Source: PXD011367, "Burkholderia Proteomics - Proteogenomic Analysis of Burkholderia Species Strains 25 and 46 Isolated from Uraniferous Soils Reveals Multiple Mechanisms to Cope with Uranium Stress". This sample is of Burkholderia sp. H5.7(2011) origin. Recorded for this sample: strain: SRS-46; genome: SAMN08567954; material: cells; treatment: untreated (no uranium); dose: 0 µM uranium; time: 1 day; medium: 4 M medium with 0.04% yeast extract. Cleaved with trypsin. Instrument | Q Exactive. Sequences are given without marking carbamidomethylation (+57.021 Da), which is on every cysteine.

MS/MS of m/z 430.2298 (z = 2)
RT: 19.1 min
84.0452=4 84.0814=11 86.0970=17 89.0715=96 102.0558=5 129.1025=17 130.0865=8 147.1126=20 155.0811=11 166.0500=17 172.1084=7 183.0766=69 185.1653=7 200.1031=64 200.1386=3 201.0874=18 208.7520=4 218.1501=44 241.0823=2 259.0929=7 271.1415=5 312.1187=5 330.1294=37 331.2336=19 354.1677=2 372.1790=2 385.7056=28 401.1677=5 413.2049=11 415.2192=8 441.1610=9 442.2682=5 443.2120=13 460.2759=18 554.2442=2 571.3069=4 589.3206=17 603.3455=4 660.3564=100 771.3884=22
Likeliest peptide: AQAEEIAK (very high, 99%)
Modified residues: none
Elemental formula: C36H62N10O14
Precursor error: +0.4 ppm
Cleavages seen: 6 of 7
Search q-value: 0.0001
Residues whose order the peaks leave open: A1-Q2
Annotated peaks:
y6	660.36
b2-NH3	183.08
b2	200.10
y2	218.15
int AEE	330.13
y7-H2O++	385.71
y7-NH3	771.39
y1	147.11
y3	331.23
y4	460.28
int AE	201.09
imm L/I	86.10
y5	589.32
y1-H2O	129.10
int AEEI	443.21
imm K-NH3	84.08
y1-NH3	130.09
int EE	259.09
a2	172.11
y4-H2O	442.27
b3	271.14
imm E	102.06
int AEE-H2O	312.12
y5-H2O	571.31
imm E-H2O	84.05
y2-H2O	200.14
int EE-H2O	241.08
int EEI-H2O	354.17
int EEI	372.18